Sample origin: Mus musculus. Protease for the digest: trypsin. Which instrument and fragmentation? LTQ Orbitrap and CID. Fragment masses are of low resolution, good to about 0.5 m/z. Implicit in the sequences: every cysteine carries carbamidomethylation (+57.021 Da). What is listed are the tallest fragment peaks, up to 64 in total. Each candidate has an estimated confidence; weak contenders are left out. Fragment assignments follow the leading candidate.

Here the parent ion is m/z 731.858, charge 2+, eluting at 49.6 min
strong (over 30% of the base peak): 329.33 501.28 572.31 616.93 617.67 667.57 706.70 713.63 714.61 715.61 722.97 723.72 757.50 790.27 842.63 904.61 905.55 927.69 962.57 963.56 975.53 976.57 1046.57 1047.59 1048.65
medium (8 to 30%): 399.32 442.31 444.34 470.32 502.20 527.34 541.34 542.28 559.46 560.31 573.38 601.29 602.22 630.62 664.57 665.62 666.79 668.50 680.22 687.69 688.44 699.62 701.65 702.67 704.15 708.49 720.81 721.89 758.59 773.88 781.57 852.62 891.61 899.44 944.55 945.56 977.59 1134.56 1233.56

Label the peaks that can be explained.
722.97 is prec-H2O++, 501.28 is y5, 904.61 is y9, 572.31 is y6, 1046.57 is y11, 757.50 is y8, 329.33 is y3, 962.57 is b10, 975.53 is y10, 616.93 is y13++, 688.44 is b7-H2O, 444.34 is y4, 502.20 is y5 isotope, 944.55 is b10-H2O, 891.61 is b9, 758.59 is y8 isotope, 541.34 is b6-H2O, 399.32 is b4-H2O, 1134.56 is b12, 559.46 is b6, 470.32 is b5-H2O

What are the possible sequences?
MVSVAAFNAAGDGPR
P(correct): 99%

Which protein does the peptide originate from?
Protein sidekick-2 (Sdk2, Q6V4S5), residues 1701 to 1715.

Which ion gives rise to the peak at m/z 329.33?
The m/z 329.33 peak is y3, meaning the last 3 residues (GPR), charge 1+.

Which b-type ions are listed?
b6, b9, b10 and b12.